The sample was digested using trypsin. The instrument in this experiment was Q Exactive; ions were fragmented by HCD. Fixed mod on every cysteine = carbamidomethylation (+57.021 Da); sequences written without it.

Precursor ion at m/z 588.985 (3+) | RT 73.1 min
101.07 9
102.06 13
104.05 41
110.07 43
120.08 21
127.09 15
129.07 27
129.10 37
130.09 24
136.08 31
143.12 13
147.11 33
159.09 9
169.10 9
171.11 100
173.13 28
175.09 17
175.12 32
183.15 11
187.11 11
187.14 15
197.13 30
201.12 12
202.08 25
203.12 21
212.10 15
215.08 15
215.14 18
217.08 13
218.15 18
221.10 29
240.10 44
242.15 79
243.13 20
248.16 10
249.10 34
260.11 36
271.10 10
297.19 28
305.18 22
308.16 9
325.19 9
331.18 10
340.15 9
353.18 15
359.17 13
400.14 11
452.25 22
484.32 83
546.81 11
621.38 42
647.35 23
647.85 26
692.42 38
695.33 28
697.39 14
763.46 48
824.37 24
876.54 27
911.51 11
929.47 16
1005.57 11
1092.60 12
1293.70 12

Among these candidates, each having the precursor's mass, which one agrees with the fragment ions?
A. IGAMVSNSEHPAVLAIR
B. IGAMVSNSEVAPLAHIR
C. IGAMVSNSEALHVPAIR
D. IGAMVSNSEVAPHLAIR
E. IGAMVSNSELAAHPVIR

Pick E, IGAMVSNSELAAHPVIR.

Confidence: very strong, 99%
Fragment assignments: [(175.12, "y1 +R"), (484.32, "y4 +PVI"), (621.38, "y5 +H"), (692.42, "y6 +A"), (763.46, "y7 +A"), (876.54, "y8 +L"), (1005.57, "y9 +E"), (1092.60, "y10 +S"), (546.81, "y10²⁺"), (1293.70, "y12 +SN"), (647.35, "y12²⁺"), (171.11, "b2 +IG"), (242.15, "b3 +A"), (143.12, "a2"), (260.11, "internal GAM"), (359.17, "internal GAMV"), (102.06, "immonium E"), (104.05, "immonium M"), (110.07, "immonium H"), (647.85, "y12²⁺ iso1")]